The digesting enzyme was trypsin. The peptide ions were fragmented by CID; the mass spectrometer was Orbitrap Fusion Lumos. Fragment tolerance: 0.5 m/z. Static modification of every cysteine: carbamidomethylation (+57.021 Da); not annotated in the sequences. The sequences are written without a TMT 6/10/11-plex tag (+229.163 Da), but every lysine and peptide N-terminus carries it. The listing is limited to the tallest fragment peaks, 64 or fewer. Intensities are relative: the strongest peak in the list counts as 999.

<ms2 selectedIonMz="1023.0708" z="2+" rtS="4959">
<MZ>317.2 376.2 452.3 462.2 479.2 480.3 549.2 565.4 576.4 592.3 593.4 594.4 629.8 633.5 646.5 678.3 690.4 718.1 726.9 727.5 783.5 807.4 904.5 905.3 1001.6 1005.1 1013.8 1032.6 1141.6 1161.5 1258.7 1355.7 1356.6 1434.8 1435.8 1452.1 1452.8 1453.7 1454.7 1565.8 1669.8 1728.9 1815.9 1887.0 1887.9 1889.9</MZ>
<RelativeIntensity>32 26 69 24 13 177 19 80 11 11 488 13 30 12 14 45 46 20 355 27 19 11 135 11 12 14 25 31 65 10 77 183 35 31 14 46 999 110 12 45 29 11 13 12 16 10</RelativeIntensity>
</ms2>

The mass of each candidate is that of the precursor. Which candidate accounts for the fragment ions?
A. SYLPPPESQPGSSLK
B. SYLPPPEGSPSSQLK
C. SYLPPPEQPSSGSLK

Option C.

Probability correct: 99%
Assignments: y12 = 1452.8 | b3 = 593.4 | y12++ = 726.9 | y11 = 1355.7 | b2 = 480.3 | y7 = 904.5 | y12 iso1 = 1453.7 | a3 = 565.4 | y10 = 1258.7 | a2 = 452.3 | b8 = 1141.6 | b4 = 690.4 | y13 = 1565.8 | y11++ = 678.3 | y11 iso1 = 1356.6 | b1 = 317.2 | y8 = 1032.6 | y12-H2O = 1434.8 | y10++ = 629.8 | b14 = 1669.8 | y1 = 376.2 | b2-H2O = 462.2 | y12-H2O++ = 718.1 | b3 iso1 = 594.4 | y4 = 633.5 | y7 iso1 = 905.3 | y3 = 576.4